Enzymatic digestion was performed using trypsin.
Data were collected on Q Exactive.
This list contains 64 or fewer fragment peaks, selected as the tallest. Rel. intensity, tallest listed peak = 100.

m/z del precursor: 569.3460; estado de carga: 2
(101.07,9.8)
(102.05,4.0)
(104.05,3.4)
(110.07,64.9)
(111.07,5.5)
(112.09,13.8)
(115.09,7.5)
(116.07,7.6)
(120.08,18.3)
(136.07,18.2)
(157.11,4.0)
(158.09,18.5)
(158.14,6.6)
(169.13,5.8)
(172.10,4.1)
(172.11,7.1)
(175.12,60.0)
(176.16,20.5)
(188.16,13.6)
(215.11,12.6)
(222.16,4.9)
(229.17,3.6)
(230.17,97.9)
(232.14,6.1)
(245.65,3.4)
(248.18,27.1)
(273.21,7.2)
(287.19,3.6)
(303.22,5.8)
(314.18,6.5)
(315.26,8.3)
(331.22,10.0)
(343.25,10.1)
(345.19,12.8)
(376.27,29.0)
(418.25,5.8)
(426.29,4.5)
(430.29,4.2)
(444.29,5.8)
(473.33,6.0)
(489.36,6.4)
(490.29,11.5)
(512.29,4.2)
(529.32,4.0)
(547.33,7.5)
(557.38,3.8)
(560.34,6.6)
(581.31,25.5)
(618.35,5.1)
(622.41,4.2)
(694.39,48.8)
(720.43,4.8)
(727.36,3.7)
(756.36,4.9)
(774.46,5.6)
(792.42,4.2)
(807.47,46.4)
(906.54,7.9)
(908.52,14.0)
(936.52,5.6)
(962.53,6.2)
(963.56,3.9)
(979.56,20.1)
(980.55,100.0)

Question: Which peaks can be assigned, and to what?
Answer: 175.12 [y1 +R] | 232.14 [y2 +G] | 444.29 [y4 +LV] | 557.38 [y5 +L] | 720.43 [y6 +Y] | 331.22 [b1 +(tmt)-T] | 418.25 [b2 +S] | 581.31 [b3 +Y] | 694.39 [b4 +L] | 807.47 [b5 +L] | 906.54 [b6 +V] | 963.56 [b7 +G] | 157.11 [y1-H2O] | 158.09 [y1-NH3] | 215.11 [y2-NH3] | 314.18 [y3-NH3] | 303.22 [a1] | 560.34 [precursor-H2O++] | 112.09 [R-NH3 immonium] | 136.07 [Y immonium] | 230.17 [intact tag]

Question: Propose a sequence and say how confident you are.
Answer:
* (tmt)-TSYLLVGR | 0.99

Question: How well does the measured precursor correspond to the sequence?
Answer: Calculated m/z 569.3451 implies an error of +1.6 ppm.

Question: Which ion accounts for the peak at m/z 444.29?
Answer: The peak at m/z 444.29 comes from y4, that is, the last 4 residues (LVGR), charge 1+.